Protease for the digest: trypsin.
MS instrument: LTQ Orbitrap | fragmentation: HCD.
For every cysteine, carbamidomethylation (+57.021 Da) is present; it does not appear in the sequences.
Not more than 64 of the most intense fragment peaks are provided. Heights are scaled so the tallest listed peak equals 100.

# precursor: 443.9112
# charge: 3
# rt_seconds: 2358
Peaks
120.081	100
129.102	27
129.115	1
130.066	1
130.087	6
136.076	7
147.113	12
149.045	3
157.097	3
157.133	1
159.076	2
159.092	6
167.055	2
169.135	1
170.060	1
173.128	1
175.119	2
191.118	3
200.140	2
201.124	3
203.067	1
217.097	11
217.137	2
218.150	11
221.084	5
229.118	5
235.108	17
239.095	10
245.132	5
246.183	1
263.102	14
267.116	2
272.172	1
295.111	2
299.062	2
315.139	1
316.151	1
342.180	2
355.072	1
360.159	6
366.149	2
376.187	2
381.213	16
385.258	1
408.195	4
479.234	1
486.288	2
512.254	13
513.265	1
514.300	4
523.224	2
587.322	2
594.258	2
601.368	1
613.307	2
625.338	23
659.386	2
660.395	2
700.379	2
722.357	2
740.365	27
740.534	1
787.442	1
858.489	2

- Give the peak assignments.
  y1 +K 147.113, y2 +V 246.183, y5 +HYL 659.386, y6 +Q 787.442, y7 +A 858.489, y8(2+) +L 486.288, y10(2+) +SD 587.322, b2 +GV 157.097, y1-17 130.087, a2 129.102, immonium Y 136.076

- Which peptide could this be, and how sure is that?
    GVSDLAQHYLVK [0.99]

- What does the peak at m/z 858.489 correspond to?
  You are looking at y7 at m/z 858.489, which corresponds to the last 7 residues (AQHYLVK), charge 1+.

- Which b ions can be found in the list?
  b2.

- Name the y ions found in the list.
  y1, y2, y5, y6, y7, y8 and y10.